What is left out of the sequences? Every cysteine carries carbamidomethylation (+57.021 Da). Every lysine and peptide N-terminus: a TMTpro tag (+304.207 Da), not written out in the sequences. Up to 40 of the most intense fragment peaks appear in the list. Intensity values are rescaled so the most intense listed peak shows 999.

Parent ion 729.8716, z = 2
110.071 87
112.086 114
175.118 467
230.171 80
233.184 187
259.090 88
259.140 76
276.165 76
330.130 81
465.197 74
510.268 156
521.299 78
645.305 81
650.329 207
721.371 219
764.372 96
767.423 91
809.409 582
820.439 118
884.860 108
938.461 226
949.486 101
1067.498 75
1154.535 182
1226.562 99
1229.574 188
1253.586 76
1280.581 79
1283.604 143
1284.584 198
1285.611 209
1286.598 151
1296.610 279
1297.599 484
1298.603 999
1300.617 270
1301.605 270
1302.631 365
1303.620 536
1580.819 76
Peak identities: 175.118 (y1 +R) | 276.165 (y2 +T) | 510.268 (y4 +AY) | 809.409 (y7 +AVE) | 938.461 (y8 +E) | 1067.498 (y9 +E) | 521.299 (b2 +SE) | 650.329 (b3 +E) | 721.371 (b4 +A) | 820.439 (b5 +V) | 949.486 (b6 +E) | 259.140 (y2-NH3) | 330.130 (internal EEA) | 465.197 (internal EAYT) | 112.086 (immonium R-NH3)
Peptide candidates:
* SEEAVEAYTR | 99%
Precursor mass error: -2.5 ppm | Share of listed intensity explained: 33% | Bond coverage: 8 of 9 | Protein's organism: Homo sapiens | Measured neutral mass: 1457.729 Da | Stretches of unproven order: A7-Y8

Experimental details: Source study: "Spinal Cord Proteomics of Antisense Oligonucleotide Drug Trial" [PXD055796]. This sample is of Homo sapiens origin. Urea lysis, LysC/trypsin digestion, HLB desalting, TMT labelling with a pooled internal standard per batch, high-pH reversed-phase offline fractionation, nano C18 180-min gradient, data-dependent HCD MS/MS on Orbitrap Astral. Experimental condition: run type: fraction series; material: spinal cord tissue; extract: high-pH reversed-phase peptide fraction; fraction: 28. The digesting enzyme was trypsin. The mass spectrometer used was Orbitrap Astral, with HCD as the fragmentation method.